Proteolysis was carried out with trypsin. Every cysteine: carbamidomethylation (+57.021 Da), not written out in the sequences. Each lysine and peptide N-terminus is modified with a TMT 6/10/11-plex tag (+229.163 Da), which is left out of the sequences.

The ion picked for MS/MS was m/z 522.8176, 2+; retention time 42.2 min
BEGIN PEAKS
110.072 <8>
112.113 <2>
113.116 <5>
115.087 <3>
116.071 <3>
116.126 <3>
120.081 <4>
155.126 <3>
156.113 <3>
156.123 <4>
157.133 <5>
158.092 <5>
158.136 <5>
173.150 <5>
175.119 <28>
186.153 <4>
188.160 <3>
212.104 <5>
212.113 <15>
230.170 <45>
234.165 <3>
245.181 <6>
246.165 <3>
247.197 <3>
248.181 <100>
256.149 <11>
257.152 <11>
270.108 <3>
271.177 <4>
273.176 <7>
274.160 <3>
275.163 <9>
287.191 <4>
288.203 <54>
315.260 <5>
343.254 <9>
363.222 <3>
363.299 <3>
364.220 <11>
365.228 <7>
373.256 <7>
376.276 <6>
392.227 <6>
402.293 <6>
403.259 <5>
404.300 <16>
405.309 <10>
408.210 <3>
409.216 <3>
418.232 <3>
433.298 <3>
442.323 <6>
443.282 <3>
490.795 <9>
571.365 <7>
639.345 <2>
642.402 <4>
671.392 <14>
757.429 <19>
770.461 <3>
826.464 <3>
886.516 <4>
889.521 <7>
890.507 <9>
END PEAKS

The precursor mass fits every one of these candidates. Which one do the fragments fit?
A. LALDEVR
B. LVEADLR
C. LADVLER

LVEADLR, choice B. b and y ion matches: 3 for A, 7 for B and 2 for C.

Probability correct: 0.99
Annotation: 175.119 (y1 +R) | 288.203 (y2 +L) | 343.254 (b1 +L) | 442.323 (b2 +V) | 571.365 (b3 +E) | 642.402 (b4 +A) | 757.429 (b5 +D) | 158.092 (y1-NH3) | 271.177 (y2-NH3) | 315.260 (a1) | 230.170 (cleaved tag)